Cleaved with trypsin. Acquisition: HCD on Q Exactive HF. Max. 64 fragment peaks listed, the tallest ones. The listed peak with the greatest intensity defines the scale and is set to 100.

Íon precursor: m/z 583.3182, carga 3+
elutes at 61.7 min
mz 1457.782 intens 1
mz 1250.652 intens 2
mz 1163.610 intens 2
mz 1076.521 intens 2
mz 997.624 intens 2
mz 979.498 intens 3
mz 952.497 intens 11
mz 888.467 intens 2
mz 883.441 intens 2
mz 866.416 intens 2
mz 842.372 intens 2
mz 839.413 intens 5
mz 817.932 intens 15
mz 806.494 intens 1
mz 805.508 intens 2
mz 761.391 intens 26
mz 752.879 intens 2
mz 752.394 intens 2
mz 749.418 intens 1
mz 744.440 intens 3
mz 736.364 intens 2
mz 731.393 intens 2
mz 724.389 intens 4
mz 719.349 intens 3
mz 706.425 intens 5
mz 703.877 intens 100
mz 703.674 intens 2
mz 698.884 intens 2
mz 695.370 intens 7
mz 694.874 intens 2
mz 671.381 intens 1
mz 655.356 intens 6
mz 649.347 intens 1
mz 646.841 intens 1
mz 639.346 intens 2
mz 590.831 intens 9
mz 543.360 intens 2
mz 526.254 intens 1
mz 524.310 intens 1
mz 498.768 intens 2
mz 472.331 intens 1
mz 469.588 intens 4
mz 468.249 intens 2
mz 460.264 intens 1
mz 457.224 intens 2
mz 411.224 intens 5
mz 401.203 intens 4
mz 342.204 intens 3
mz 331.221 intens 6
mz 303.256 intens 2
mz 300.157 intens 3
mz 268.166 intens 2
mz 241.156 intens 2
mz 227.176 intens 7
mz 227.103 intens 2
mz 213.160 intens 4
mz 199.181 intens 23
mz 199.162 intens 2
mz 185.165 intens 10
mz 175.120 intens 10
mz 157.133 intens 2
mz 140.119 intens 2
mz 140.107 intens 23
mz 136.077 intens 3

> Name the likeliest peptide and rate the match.
1. ILDPEK(prop)LFFEERR (very likely)

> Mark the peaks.
- 175.120: y1
- 199.181: a2
- 227.103: int PE
- 227.176: b2
- 331.221: y2
- 342.204: b3
- 411.224: int PEK(prop)
- 460.264: y3
- 469.588: y10 3+
- 498.768: y7 2+
- 524.310: int PEK(prop)L
- 526.254: int DPEK(prop)
- 590.831: y8 2+
- 646.841: y9-NH3 2+
- 655.356: y9 2+
- 671.381: int PEK(prop)LF
- 694.874: y10-H2O 2+
- 695.370: y10-NH3 2+
- 703.877: y10 2+
- 719.349: y5-NH3
- 752.879: y11-NH3 2+
- 761.391: y11 2+
- 817.932: y12 2+
- 866.416: y6-NH3
- 883.441: y6
- 979.498: y7-NH3